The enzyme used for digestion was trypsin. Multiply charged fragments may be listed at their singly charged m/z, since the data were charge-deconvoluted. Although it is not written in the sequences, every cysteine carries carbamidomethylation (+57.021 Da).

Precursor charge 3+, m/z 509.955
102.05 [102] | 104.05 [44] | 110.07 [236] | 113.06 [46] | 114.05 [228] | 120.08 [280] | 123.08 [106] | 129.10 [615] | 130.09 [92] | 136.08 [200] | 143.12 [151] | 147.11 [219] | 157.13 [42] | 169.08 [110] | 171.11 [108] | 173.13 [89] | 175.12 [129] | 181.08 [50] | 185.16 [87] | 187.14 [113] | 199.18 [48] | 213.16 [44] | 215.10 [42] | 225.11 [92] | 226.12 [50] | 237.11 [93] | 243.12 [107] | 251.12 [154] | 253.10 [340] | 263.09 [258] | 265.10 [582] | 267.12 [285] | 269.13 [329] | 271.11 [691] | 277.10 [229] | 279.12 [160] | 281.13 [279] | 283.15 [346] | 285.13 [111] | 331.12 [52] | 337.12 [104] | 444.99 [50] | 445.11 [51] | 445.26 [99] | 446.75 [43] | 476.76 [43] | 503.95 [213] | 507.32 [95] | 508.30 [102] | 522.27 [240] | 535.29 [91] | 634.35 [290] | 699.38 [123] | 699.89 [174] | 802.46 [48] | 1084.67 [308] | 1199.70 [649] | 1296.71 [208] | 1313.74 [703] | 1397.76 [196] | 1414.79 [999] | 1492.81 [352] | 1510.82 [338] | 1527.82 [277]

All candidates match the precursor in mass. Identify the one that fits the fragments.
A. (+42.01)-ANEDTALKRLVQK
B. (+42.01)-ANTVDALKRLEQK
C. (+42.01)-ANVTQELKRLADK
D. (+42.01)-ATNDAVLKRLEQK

D: (+42.01)-ATNDAVLKRLEQK. Series b and y, matched ions: 3 for A, 4 for B, 3 for C and 8 for D.

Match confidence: 0.95
Peak annotations:
102.05	Imm-E
114.05	b1
129.10	y1-18
130.09	y1-17
147.11	y1
215.10	b2
331.12	TND internal
503.95	precursor-18^3
507.32	y8^2
699.38	y12-17^2
1084.67	y9
1199.70	y10
1296.71	y11-17
1313.74	y11
1397.76	y12-17
1414.79	y12